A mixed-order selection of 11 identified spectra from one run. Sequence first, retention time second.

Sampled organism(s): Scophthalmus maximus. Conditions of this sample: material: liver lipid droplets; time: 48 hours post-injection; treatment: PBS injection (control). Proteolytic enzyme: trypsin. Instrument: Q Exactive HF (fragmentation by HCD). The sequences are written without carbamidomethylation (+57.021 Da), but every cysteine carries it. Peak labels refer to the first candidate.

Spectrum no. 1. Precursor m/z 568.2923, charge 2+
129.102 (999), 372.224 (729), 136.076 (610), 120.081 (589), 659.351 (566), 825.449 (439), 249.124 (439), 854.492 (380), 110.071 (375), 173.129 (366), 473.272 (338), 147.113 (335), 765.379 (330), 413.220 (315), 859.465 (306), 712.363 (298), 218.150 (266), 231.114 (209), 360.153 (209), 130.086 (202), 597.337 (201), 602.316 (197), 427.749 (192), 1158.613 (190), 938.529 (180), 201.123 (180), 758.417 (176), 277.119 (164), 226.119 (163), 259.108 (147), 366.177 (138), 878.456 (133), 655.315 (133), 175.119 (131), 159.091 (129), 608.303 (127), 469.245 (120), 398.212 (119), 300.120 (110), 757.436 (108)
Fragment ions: 120.081: F immonium, 129.102: y(1)-H2O, 130.086: y(1)-NH3, 147.113: y(1), 159.091: W immonium, 249.124: a(2), 259.108: b(2)-H2O, 277.119: b(2), 360.153: b(3)-H2O, 372.224: y(3), 473.272: y(4), 659.351: y(5), 758.417: y(6), 859.465: y(7)
What it could be: {"EFTVWTPQK": "99%"}
Another precursor seems to contribute: KSETVGYILDHIEAK, charge 3, m/z 568.31; its peaks: 218.150: y(2), 597.337: y(5), 602.316: b(6), 712.363: y(6), 765.379: b(7), 825.449: y(7), 878.456: b(8), 938.529: y(8), 1158.613: y(10)
RT (min): 37.0

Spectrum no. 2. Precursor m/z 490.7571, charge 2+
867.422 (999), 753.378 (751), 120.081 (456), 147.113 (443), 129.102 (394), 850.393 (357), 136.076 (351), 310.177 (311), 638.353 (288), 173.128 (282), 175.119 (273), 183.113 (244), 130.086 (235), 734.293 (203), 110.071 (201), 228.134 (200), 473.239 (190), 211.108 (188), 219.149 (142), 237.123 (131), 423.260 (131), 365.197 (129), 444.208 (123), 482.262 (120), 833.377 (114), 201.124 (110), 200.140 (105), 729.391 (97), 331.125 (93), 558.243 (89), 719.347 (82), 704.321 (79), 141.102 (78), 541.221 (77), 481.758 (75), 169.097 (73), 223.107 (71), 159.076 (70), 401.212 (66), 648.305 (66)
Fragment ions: 129.102: y(1)-H2O, 130.086: y(1)-NH3, 136.076: Y immonium, 147.113: y(1), 200.140: a(2), 211.108: b(2)-NH3, 228.134: b(2), 310.177: y(2), 331.125: int. DSQ, 423.260: y(3), 444.208: int. DSQL, 541.221: b(5)-NH3, 638.353: y(5), 753.378: y(6), 850.393: y(7)-NH3, 867.422: y(7)
What it could be: {"LNDSQLYK": "99%"}
RT (min): 10.9

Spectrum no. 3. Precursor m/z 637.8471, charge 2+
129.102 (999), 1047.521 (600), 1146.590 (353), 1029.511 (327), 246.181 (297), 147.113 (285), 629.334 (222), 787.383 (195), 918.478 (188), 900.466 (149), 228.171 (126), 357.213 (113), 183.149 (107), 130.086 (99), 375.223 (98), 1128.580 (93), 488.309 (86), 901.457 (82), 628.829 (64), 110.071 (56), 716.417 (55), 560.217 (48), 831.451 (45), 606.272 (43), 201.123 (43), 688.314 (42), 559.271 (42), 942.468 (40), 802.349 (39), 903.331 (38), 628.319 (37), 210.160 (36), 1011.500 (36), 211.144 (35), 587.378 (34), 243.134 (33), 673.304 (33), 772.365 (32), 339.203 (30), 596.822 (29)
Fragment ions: 129.102: y(1)-H2O, 130.086: y(1)-NH3, 147.113: y(1), 210.160: b(2)-H2O, 211.144: b(2)-NH3, 228.171: b(2), 243.134: int. IE, 246.181: y(2), 339.203: b(3)-H2O, 357.213: b(3), 375.223: y(3), 488.309: y(4), 559.271: b(5), 587.378: y(5), 629.334: precursor-NH3^2+, 688.314: b(6), 716.417: y(6), 787.383: b(7), 831.451: y(7), 900.466: b(8), 901.457: y(8)-NH3, 918.478: y(8), 1011.500: b(9)-H2O, 1029.511: b(9), 1047.521: y(9), 1128.580: b(10), 1146.590: y(10)
What it could be: {"KVESDEVIEVK": "99%"}
RT (min): 12.6

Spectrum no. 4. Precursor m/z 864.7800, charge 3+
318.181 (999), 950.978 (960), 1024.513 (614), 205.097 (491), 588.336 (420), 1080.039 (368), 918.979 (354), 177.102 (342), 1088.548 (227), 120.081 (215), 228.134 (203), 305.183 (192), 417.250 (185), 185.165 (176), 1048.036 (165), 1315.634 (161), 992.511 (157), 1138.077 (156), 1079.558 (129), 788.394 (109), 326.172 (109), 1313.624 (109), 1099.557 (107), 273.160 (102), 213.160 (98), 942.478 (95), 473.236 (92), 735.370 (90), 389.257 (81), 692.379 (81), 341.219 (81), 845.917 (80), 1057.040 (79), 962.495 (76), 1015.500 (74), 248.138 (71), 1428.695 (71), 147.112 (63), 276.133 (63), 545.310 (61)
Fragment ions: 120.081: F immonium, 147.112: y(1), 177.102: a(2), 185.165: int. LV-CO, 205.097: b(2), 213.160: int. LV, 228.134: int. VQ, 248.138: int. QF-CO, 276.133: int. QF, 305.183: y(3), 318.181: b(3), 326.172: int. PLD, 341.219: int. LVQ, 389.257: a(4), 417.250: b(4), 473.236: y(9)-NH3^2+, 545.310: b(5), 588.336: y(6), 692.379: b(6), 735.370: y(7), 788.394: y(14)^2+, 845.917: y(15)^2+, 918.979: y(17)-CH4SO^2+, 950.978: y(17)^2+, 962.495: y(9), 992.511: y(18)-CH4SO^2+, 1015.500: y(18)-H2O^2+, 1024.513: y(18)^2+, 1088.548: y(19)^2+, 1099.557: y(10), 1138.077: y(20)^2+, 1315.634: y(12)
What it could be: {"GFLVQFPLDFLSEHNLM(+15.99)PSVGTK": "99%"}
RT (min): 81.2

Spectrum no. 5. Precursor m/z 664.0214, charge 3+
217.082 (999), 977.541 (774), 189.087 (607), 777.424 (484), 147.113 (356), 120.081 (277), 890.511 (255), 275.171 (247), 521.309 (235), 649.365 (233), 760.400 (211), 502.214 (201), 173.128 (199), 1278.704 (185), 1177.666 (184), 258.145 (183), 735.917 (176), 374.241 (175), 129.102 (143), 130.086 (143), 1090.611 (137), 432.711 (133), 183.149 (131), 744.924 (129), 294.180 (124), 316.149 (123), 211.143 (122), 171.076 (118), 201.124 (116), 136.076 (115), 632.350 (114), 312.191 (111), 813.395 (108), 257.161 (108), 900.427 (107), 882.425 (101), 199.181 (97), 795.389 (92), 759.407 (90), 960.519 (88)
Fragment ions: 120.081: F immonium, 129.102: y(1)-H2O, 130.086: y(1)-NH3, 147.113: y(1), 173.128: int. SL-CO, 183.149: int. PL-CO, 189.087: a(2), 201.124: int. SL, 211.143: int. PL, 217.082: b(2), 257.161: y(2)-H2O, 258.145: y(2)-NH3, 275.171: y(2), 294.180: int. PLT-H2O, 312.191: int. PLT, 316.149: b(3), 374.241: y(3), 502.214: b(5), 521.309: y(4), 632.350: y(5)-NH3, 649.365: y(5), 735.917: y(13)-H2O^2+, 744.924: y(13)^2+, 760.400: y(6)-NH3, 777.424: y(6), 795.389: b(8)-H2O, 813.395: b(8), 882.425: b(9)-H2O, 890.511: y(7), 900.427: b(9), 960.519: y(8)-NH3, 977.541: y(8), 1090.611: y(9), 1177.666: y(10), 1278.704: y(11)
What it could be: {"SEVDAPLTSLSLQQFVQK": "99%"}
RT (min): 67.8

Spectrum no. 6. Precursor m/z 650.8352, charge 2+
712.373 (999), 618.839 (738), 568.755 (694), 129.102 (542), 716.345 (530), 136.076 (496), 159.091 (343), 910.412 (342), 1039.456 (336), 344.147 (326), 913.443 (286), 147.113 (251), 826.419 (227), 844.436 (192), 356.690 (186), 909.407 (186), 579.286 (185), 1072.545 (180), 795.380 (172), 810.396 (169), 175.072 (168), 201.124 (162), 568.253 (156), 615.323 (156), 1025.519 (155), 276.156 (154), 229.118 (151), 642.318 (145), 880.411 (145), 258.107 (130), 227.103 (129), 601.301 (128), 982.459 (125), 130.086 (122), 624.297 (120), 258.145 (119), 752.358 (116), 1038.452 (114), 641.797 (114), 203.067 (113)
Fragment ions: 129.102: y(1)-H2O, 130.086: y(1)-NH3, 147.113: y(1), 201.124: a(2), 229.118: b(2), 258.145: y(2)-H2O, 276.156: y(2), 344.147: b(3), 601.301: y(10)^2+, 642.318: precursor-NH3^2+, 716.345: y(6), 844.436: y(7), 1025.519: b(9), 1072.545: y(9)
What it could be: {"VEDIKPEVDEK": "99%"}
Another precursor seems to contribute: TTWSNPPSQGAR, charge 2, m/z 651.31; its peaks: 615.323: y(6), 712.373: y(7), 826.419: y(8), 913.443: y(9)
RT (min): 9.5

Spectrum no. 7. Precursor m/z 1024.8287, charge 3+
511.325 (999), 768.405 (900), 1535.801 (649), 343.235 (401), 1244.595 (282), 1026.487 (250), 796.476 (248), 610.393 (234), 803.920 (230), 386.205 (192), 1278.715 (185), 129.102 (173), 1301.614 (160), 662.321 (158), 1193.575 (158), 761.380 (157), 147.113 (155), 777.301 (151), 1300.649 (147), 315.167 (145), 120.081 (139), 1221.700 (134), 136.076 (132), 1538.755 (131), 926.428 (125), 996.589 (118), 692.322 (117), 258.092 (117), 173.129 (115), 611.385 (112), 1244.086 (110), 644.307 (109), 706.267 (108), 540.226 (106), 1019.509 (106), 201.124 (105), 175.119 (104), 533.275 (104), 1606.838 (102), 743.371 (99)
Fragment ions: 120.081: F immonium, 129.102: y(1)-H2O, 147.113: y(1), 173.129: a(2), 201.124: b(2), 258.092: int. PC, 315.167: b(3), 343.235: y(3), 386.205: b(4), 511.325: y(5), 533.275: b(5), 540.226: int. PCGPQ, 610.393: y(6), 644.307: b(6)-H2O, 662.321: b(6), 743.371: b(7)-H2O, 761.380: b(7), 768.405: y(14)^2+, 796.476: y(7), 803.920: y(15)^2+, 996.589: y(9), 1221.700: y(11), 1278.715: y(12), 1535.801: y(14), 1606.838: y(15)
What it could be: {"SINAFEVCCSGIQAPCGPQSLWVPAPVK": "99%"}
RT (min): 73.3

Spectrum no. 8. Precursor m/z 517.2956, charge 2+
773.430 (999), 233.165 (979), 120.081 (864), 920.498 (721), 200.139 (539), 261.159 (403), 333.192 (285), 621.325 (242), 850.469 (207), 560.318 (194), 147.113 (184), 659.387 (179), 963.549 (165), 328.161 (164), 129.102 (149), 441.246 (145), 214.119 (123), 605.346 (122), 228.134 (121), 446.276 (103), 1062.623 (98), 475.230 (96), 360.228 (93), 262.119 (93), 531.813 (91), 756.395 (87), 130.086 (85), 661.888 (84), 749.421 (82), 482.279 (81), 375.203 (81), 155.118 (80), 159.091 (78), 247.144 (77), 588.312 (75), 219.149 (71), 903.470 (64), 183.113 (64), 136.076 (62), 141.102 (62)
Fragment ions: 120.081: F immonium, 129.102: y(1)-H2O, 130.086: y(1)-NH3, 147.113: y(1), 159.091: W immonium, 214.119: int. NV, 233.165: a(2), 261.159: b(2), 262.119: int. FN, 328.161: int. NVN, 333.192: y(2), 375.203: b(3), 441.246: int. NVNI, 446.276: y(3), 475.230: int. FNVN, 560.318: y(4), 588.312: b(5), 659.387: y(5), 773.430: y(6), 903.470: y(7)-NH3, 920.498: y(7)
What it could be: {"IFNVNIWK": "99%"}
Another precursor seems to contribute: NILFVITKPDVYK, charge 3, m/z 517.30; its peaks: 228.134: b(2), 621.325: y(5), 749.421: y(6), 850.469: y(7), 963.549: y(8), 1062.623: y(9)
RT (min): 53.3

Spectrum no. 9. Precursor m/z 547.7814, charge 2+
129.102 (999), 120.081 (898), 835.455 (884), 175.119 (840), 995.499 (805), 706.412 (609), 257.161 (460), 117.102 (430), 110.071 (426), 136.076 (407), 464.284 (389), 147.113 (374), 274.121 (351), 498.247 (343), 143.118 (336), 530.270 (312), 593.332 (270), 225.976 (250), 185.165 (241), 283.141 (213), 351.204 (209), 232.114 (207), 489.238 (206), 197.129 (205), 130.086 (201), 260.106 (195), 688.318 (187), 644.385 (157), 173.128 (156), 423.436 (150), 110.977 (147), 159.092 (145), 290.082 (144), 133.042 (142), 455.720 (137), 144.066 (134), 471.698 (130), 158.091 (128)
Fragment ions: 120.081: F immonium, 129.102: y(1)-H2O, 130.086: y(1)-NH3, 133.042: C(cam) immonium, 147.113: y(1), 232.114: a(2), 260.106: b(2), 290.082: int. CE, 351.204: y(3), 464.284: y(4), 489.238: y(8)-H2O^2+, 498.247: y(8)^2+, 593.332: y(5), 706.412: y(6), 835.455: y(7)
What it could be: {"VCEIELGFK": "99%"}
RT (min): 39.2

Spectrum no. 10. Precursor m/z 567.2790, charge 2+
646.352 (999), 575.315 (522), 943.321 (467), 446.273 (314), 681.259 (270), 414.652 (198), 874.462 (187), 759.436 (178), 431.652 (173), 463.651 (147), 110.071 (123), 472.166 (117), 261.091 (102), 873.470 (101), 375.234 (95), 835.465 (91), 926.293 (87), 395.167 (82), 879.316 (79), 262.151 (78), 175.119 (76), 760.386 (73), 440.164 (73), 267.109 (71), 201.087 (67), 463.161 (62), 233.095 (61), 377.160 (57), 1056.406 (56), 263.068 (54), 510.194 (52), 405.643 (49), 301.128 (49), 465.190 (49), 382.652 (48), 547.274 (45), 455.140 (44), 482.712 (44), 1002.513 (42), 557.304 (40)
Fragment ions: 233.095: a(2), 261.091: b(2), 547.274: y(5), 760.386: y(7), 873.470: y(8), 1002.513: y(9)
What it could be: {"MEINVAEAEK": "99%"}
RT (min): 21.2

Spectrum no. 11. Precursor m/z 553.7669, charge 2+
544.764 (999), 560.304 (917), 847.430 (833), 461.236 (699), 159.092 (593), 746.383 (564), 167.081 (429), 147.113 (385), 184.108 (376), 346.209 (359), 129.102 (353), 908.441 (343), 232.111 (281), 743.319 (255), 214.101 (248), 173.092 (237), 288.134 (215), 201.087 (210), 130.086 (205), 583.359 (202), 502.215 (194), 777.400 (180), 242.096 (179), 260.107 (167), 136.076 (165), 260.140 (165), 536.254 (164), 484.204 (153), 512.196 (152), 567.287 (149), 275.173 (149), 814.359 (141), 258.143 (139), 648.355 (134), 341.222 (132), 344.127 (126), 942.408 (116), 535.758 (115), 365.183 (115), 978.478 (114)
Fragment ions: 129.102: y(1)-H2O, 130.086: y(1)-NH3, 147.113: y(1), 159.092: W immonium, 232.111: a(2), 242.096: b(2)-H2O, 258.143: y(2)-NH3, 260.107: b(2), 260.140: int. TW-CO, 275.173: y(2), 288.134: int. TW, 344.127: b(3)-NH3, 346.209: y(3), 365.183: y(6)-NH3^2+, 461.236: y(4), 544.764: precursor-H2O^2+, 560.304: y(5), 743.319: b(6)-H2O, 746.383: y(6), 814.359: b(7)-H2O, 847.430: y(7), 942.408: b(8)-H2O, 978.478: y(8)
What it could be: {"QMTWVDAQK": "99%"}
RT (min): 19.3